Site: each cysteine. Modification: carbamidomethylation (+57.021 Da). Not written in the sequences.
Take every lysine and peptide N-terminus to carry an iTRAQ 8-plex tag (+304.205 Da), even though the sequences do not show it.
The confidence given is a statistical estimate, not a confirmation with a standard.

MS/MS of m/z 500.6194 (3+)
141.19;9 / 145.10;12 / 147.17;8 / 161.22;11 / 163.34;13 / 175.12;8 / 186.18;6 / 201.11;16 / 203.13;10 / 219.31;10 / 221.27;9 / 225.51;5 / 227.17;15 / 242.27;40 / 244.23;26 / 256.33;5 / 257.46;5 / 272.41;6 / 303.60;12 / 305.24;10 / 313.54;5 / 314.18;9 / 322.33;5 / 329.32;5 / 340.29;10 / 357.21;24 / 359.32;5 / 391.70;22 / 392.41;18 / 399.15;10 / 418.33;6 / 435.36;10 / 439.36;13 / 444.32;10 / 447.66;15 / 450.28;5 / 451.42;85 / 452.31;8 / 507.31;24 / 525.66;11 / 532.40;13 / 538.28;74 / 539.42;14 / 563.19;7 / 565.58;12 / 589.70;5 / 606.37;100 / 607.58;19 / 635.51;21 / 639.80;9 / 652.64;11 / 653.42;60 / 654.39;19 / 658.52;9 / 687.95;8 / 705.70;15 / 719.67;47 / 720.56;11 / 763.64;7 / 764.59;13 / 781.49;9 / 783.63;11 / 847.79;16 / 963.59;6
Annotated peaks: y1 (451.42), y2 (538.28), y3 (653.42), y4 (781.49), y4^2+ (391.70), b1 (392.41), b2 (507.31), b3 (606.37), b4 (719.67), b7^2+ (525.66), y3-18 (635.51), y1 iso1 (452.31), y2 iso1 (539.42), y3 iso1 (654.39), b4 iso1 (720.56)
Interpretation: SDVLQDSK (confident, 99%)
Theoretical neutral mass: 1498.8452 Da | Precursor mass error: -5.9 ppm | Matched intensity: 50% | Measured neutral mass: 1498.836 Da | Stretches of unproven order: none

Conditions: The sample was obtained from Rattus rattus. The proteins had been digested by trypsin. Mass spectrometer LTQ Orbitrap Velos, fragmentation CID. MS2 resolution: low (0.5 m/z tolerance).